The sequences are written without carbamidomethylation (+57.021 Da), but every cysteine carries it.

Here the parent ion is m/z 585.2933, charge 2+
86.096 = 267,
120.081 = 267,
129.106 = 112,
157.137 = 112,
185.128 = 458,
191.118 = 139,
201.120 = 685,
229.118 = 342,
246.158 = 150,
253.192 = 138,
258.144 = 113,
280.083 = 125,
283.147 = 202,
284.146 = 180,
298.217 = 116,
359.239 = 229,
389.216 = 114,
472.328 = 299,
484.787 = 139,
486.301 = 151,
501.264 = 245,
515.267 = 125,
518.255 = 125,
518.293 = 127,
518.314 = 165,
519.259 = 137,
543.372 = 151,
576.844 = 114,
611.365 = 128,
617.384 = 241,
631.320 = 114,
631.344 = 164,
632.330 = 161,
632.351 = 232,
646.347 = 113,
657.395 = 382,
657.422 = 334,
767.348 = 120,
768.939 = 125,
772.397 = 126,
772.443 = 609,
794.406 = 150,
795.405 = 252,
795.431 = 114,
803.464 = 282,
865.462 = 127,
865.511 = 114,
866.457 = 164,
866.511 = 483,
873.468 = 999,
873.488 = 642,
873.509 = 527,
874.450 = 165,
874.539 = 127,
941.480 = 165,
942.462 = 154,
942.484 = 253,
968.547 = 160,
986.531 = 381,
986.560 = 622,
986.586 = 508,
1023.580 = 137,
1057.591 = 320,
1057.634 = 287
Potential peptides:
- DIFYIENQK, 99%
Elemental formula: C54H80N12O17; Theoretical neutral mass: 1168.5764 Da; Error: -3.8 ppm; Cleavages seen: 5 of 8; Measured neutral mass: 1168.572 Da; Residues whose order the peaks leave open: D1-I2, N7-K9
Peak identities:
mz,ion
86.10,imm(L/I)
120.08,imm(F)
201.12,a2
229.12,b2
258.14,y2-NH3
389.22,y3
518.26,y4
631.34,y5
794.41,y6
941.48,y7

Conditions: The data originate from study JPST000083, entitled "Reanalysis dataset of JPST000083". This sample is of Homo sapiens origin. Sample details: strain: 414C2 induced pluripotent stem cell line; material: cells. Digestion enzyme: trypsin. Data were collected on TripleTOF 5600.